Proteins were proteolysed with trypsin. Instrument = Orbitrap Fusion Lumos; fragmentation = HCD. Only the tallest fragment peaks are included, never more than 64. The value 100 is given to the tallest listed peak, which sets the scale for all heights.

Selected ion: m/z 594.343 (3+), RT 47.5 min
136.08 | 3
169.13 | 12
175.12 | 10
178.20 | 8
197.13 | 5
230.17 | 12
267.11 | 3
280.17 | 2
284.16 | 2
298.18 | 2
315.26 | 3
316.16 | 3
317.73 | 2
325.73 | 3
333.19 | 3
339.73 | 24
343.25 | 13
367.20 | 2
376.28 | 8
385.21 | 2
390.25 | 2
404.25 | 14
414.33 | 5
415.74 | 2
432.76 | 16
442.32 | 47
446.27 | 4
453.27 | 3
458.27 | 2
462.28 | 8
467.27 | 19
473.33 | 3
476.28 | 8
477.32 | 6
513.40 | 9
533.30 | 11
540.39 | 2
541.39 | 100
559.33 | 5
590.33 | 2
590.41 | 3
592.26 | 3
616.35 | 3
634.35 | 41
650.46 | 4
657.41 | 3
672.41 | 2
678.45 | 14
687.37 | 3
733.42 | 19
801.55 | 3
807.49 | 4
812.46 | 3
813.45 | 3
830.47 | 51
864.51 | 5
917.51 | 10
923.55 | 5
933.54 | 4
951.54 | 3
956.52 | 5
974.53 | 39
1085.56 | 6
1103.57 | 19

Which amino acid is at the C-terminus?
Arginine, R.

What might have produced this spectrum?
[+229.1629]-LVVHEGSPVTSISAR
Reliability: 99%
Other candidates: none close

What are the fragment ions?
175.12 is y1; 333.19 is y3; 446.27 is y4; 533.30 is y5; 634.35 is y6; 733.42 is y7; 830.47 is y8; 415.74 is y8(2+); 917.51 is y9; 974.53 is y10; 1103.57 is y11; 343.25 is b1; 442.32 is b2; 541.39 is b3; 678.45 is b4; 339.73 is b4(2+); 807.49 is b5; 404.25 is b5(2+); 864.51 is b6; 432.76 is b6(2+); 951.54 is b7; 476.28 is b7(2+); 316.16 is y3-17; 616.35 is y6-18; 812.46 is y8-18; 813.45 is y8-17; 956.52 is y10-18; 1085.56 is y11-18; 933.54 is b7-18; 467.27 is b7-18(2+); 315.26 is a1; 414.33 is a2; 513.40 is a3; 650.46 is a4; 923.55 is a7; 169.13 is internal PV-28; 197.13 is internal PV; 267.11 is internal HE; 280.17 is internal PVT-18; 284.16 is internal SPV; 298.18 is internal PVT; 385.21 is internal SPVT; 230.17 is whole tag

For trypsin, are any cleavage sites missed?
No missed cleavages.

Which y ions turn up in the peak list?
y1, y3, y4, y5, y6, y7, y8, y9, y10 and y11.